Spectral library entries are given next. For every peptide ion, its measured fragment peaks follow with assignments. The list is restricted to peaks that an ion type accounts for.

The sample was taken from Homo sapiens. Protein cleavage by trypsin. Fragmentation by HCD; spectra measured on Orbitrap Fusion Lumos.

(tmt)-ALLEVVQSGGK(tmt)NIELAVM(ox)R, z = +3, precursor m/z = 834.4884
[
peak 1041.132 I=6.6 [b16 2+]
peak 1005.594 I=3.3 [b15 2+]
peak 949.060 I=8.9 [b14 2+]
peak 854.557 I=4.7 [b6]
peak 827.993 I=2.9 [b12 2+]
peak 824.457 I=3.6 [y13 2+]
peak 813.157 I=100.0 [parent-CH4SO 3+]
peak 755.487 I=9.8 [b5]
peak 656.418 I=9.4 [b4]
peak 527.378 I=4.8 [b3]
peak 414.293 I=6.8 [b2]
peak 301.206 I=4.2 [b1]
peak 230.170 I=27.5 [whole tag]
peak 175.119 I=7.8 [y1]
]
ID confidence: 99%

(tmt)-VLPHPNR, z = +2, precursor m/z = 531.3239
[
peak 733.409 I=49.4 [y6]
peak 716.389 I=5.2 [y6-NH3]
peak 676.434 I=70.1 [b4]
peak 648.438 I=30.7 [a4]
peak 620.326 I=74.2 [y5]
peak 603.301 I=10.6 [y5-NH3]
peak 539.375 I=12.4 [b3]
peak 523.274 I=6.5 [y4]
peak 522.811 I=51.7 [parent-NH3 2+]
peak 522.318 I=12.1 [parent-H2O 2+]
peak 446.212 I=4.7 [int(PHPN)]
peak 444.270 I=10.9 [b6 2+]
peak 442.323 I=100.0 [b2]
peak 414.328 I=10.9 [a2]
peak 386.215 I=33.5 [y3]
peak 369.188 I=53.1 [y3-NH3]
peak 348.205 I=3.9 [int(LPH)]
peak 338.721 I=12.1 [b4 2+]
peak 329.239 I=73.8 [b1]
peak 310.669 I=3.4 [y5 2+]
peak 301.244 I=40.3 [a1]
peak 289.162 I=13.3 [y2]
peak 272.135 I=16.2 [y2-NH3]
peak 262.140 I=3.2 [y4 2+]
peak 235.119 I=19.2 [int(PH)]
peak 230.170 I=65.3 [whole tag]
peak 212.103 I=16.4 [int(PN)]
peak 207.124 I=5.5 [int(PH-CO)]
peak 175.119 I=49.1 [y1]
peak 158.092 I=6.4 [y1-NH3]
peak 157.109 I=4.0 [y1-H2O]
peak 110.071 I=13.5 [Imm-H]
]
ID confidence: 99%